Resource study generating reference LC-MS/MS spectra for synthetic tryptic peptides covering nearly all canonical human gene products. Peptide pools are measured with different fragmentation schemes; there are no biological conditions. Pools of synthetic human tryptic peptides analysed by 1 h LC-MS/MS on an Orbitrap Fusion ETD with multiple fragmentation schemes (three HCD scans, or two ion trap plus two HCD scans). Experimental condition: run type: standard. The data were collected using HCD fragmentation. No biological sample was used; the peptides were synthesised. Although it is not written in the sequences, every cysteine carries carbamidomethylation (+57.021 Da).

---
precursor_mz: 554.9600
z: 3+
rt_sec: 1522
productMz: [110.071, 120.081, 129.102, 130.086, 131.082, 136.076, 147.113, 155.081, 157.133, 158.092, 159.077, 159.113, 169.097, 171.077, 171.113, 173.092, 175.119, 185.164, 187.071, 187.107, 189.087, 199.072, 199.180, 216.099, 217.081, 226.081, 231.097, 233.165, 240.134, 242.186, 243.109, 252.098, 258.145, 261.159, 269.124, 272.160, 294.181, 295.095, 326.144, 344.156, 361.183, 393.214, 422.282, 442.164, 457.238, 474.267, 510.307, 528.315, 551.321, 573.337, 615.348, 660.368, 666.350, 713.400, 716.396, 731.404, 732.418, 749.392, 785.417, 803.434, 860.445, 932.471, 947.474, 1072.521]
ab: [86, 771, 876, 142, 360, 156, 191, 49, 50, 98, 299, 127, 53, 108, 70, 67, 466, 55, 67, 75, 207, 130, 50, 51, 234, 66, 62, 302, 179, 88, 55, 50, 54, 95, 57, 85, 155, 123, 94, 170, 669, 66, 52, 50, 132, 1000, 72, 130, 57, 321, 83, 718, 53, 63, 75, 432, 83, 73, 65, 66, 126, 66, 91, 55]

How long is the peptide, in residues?
A total of 16 residues.

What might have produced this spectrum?
SALKQSTSEASVLGER
Probability correct: 99%

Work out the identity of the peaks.
175.119 y1, 361.183 y3, 474.267 y4, 573.337 y5, 660.368 y6, 731.404 y7, 860.445 y8, 947.474 y9, 159.077 b2, 272.160 b3, 528.315 b5, 615.348 b6, 716.396 b7, 803.434 b8, 932.471 b9, 158.092 y1-NH3, 344.156 y3-NH3, 457.238 y4-NH3, 713.400 y7-H2O, 510.307 b5-H2O, 785.417 b8-H2O, 393.214 b8-H2O++, 1072.521 b11-H2O, 131.082 a2, 159.113 internal-SV-CO, 169.097 internal-SV-H2O, 171.077 internal-ST-H2O, 171.113 internal-LG, 187.071 internal-GE, 187.107 internal-SV, 189.087 internal-ST, 199.072 internal-SE-H2O, 216.099 internal-QS, 217.081 internal-SE, 240.134 internal-ASV-H2O, 242.186 internal-LK, 258.145 internal-ASV